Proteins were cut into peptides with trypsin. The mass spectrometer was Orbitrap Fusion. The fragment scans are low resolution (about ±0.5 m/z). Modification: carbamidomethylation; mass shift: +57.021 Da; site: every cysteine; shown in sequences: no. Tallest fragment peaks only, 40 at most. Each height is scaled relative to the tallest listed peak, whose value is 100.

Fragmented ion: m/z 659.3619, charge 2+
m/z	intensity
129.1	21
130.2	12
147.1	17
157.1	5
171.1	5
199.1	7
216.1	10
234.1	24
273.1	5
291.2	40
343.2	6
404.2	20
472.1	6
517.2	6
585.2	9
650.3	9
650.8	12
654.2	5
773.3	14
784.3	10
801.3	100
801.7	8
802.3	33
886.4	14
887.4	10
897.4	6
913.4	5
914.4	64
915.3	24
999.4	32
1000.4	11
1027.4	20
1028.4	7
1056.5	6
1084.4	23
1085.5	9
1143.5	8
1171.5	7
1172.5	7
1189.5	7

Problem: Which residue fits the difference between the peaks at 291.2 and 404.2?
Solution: Delta = 113.0; match: leucine or isoleucine (L/I) (residue mass 113.1).

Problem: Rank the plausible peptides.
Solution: RWELSEIIGSK
Conf.: confident

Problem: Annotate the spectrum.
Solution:
| m/z | ion |
|---|---|
| 129.1 | a1 or y1-H2O |
| 147.1 | y1 |
| 216.1 | y2-H2O |
| 234.1 | y2 |
| 273.1 | y3-H2O |
| 291.2 | y3 |
| 343.2 | b2 |
| 404.2 | y4 |
| 472.1 | b3 |
| 517.2 | y5 |
| 585.2 | b4 |
| 650.3 | precursor-H2O^2 |
| 654.2 | b5-H2O |
| 784.3 | b6-NH3 |
| 801.3 | b6 |
| 897.4 | b7-NH3 |
| 914.4 | b7 |
| 915.3 | b7 M+1 |
| 1027.4 | b8 |
| 1028.4 | b8 M+1 |
| 1056.5 | a9 |
| 1084.4 | b9 |
| 1085.5 | b9 M+1 |
| 1143.5 | y10-H2O or a10 |
| 1171.5 | b10 |

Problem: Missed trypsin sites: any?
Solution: 1, located after R1.

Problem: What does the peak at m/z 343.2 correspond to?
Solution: The m/z 343.2 peak is b2, meaning the first 2 residues (RW), charge 1+.